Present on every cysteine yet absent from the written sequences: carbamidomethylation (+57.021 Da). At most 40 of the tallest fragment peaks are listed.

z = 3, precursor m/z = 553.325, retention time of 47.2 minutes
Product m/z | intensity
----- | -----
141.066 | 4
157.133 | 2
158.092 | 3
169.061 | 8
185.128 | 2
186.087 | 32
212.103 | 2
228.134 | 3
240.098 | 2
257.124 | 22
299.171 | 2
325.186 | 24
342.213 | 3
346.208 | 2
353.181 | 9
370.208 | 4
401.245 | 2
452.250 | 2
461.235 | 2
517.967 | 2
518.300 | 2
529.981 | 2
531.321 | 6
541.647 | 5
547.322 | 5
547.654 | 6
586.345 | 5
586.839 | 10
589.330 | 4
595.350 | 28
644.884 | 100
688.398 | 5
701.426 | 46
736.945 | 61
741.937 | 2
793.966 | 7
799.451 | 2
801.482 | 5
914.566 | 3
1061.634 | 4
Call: ANALVQFLLVKDQAK
Confidence in the match: 99%
Also possible: none in contention
Molecular formula: C76H128N20O21; Monoisotopic mass: 1656.9563 Da; Bonds covered: 12 of 14; Observed mass: 1656.953 Da
Ion assignments:
346.208  y3
461.235  y4
589.330  y5
688.398  y6
801.482  y7
401.245  y7²⁺
914.566  y8
1061.634  y9
531.321  y9²⁺
595.350  y10²⁺
644.884  y11²⁺
701.426  y12²⁺
736.945  y13²⁺
793.966  y14²⁺
186.087  b2
257.124  b3
370.208  b4
586.345  y10-H2O²⁺
586.839  y10-NH3²⁺
169.061  b2-NH3
240.098  b3-NH3
353.181  b4-NH3
452.250  b5-NH3
158.092  a2
342.213  a4
547.322  p-H2O³⁺
547.654  p-NH3³⁺
157.133  AL-CO internal
185.128  AL internal
228.134  VQ internal
299.171  NAL internal

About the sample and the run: The sample: run type: standard. Fragmented using HCD. Material: synthetic peptides.